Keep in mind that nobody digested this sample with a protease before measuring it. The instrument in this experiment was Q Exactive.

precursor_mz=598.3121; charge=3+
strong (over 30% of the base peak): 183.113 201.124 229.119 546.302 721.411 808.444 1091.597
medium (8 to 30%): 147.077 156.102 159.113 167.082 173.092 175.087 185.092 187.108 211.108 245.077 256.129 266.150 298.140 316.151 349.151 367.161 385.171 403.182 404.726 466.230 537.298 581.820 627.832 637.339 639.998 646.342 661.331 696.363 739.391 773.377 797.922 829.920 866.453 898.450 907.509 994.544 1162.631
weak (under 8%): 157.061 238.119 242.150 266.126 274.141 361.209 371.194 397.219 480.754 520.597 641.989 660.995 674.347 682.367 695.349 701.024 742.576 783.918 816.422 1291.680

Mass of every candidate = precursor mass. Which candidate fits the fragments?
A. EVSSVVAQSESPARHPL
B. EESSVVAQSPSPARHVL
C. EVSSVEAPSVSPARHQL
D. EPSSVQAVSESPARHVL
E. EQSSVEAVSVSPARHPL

C; EVSSVEAPSVSPARHQL.

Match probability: 99%
Peak assignments: int(VS-CO) (159.113), int(PS-H2O) (167.082), int(PS) (185.092), int(VS) (187.108), a2 (201.124), b2-H2O (211.108), b2 (229.119), int(APS-H2O) (238.119), y2-H2O (242.150), int(APS) (256.129), int(HQ) (266.126), int(VSS) (274.141), b3-H2O (298.140), b3 (316.151), y6++ (361.209), int(PSVS) (371.194), b4-H2O (385.171), y3 (397.219), b4 (403.182), y7++ (404.726), y10-H2O++ (537.298), y10++ (546.302), y11++ (581.820), y12-H2O++ (637.339), y12++ (646.342), y6 (721.411), y14++ (739.391), y7 (808.444), y8 (907.509), y9 (994.544), y10 (1091.597), y11 (1162.631), y12 (1291.680)